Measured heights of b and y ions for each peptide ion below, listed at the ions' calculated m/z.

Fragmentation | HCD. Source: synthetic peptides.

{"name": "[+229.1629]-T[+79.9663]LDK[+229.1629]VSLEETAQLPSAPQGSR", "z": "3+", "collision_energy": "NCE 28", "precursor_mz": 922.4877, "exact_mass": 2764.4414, "mzs": [1670.834, 1341.676, 1212.633, 1178.140, 1121.597, 1111.585, 1064.084, 1040.548, 984.029, 927.487, 912.490, 863.457, 827.939, 799.406, 777.415, 712.894, 702.353, 648.372, 615.321, 591.830, 548.314, 544.284, 498.780, 456.749, 411.184, 400.206, 319.172, 175.119], "intensities": [2, 5, 8, 7, 3, 8, 12, 11, 41, 48, 20, 16, 9, 100, 12, 11, 5, 5, 3, 2, 12, 14, 5, 2, 8, 6, 2, 5], "ann": ["y16+", "y13+", "y12+", "y20++", "y19++", "y11+", "y18++", "y10+", "b13++", "b12++", "y9+", "b11++", "b10++", "y8+", "b9++", "b8++", "y7+", "b7++", "y6+", "b6++", "b5++", "y5+", "b4++", "y9++", "b1+", "y8++", "y3+", "y1+"]}

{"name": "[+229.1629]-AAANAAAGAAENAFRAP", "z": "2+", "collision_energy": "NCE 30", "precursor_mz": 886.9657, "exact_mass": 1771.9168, "mzs": [1472.724, 1401.687, 1330.650, 1216.607, 1145.570, 1098.574, 1074.533, 1003.496, 898.494, 829.434, 793.915, 770.436, 699.399, 675.357, 628.362, 557.324, 443.282, 372.244, 301.207], "intensities": [28, 28, 28, 39, 56, 40, 43, 27, 33, 73, 91, 51, 85, 43, 74, 64, 73, 89, 100], "ann": ["y16+", "y15+", "y14+", "y13+", "y12+", "b11+", "y11+", "y10+", "b9+", "b16++", "b15++", "b7+", "b6+", "y6+", "b5+", "b4+", "b3+", "b2+", "b1+"]}

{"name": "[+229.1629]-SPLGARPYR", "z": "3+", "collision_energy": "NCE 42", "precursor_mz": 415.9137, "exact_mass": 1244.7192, "mzs": [832.479, 719.395, 655.398, 584.361, 527.339, 465.269, 454.779, 435.235, 416.743, 414.255, 406.253, 360.201, 338.182, 331.690, 317.202, 218.121, 175.119], "intensities": [1, 2, 3, 15, 7, 22, 1, 40, 2, 3, 6, 4, 8, 2, 100, 5, 44], "ann": ["y7+", "y6+", "b5+", "b4+", "b3+", "y8++", "b7++", "y3+", "y7++", "b2+", "b6++", "y6++", "y2+", "y5++", "b1+", "y3++", "y1+"]}

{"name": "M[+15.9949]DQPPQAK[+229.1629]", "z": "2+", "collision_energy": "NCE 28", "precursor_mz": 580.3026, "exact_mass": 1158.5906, "mzs": [769.477, 672.424, 575.371, 488.181, 449.271, 447.313, 391.128, 385.242, 376.276, 336.716, 263.070], "intensities": [69, 20, 2, 3, 3, 8, 46, 100, 8, 9, 11], "ann": ["y5+", "y4+", "y3+", "b4+", "y6++", "y2+", "b3+", "y5++", "y1+", "y4++", "b2+"]}

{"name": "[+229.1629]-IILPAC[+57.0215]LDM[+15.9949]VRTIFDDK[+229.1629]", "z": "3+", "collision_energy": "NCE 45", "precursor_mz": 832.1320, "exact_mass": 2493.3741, "mzs": [1597.846, 1484.762, 1125.654, 1010.627, 967.530, 897.543, 866.482, 753.398, 737.512, 666.475, 611.853, 606.330, 569.422, 562.319, 491.303, 456.338, 376.276, 343.254], "intensities": [1, 2, 5, 1, 9, 5, 10, 16, 13, 2, 5, 9, 49, 1, 27, 77, 47, 100], "ann": ["y11+", "y10+", "b8+", "b7+", "y6+", "b6+", "y5+", "y4+", "b5+", "b4+", "y8++", "y3+", "b3+", "y7++", "y2+", "b2+", "y1+", "b1+"]}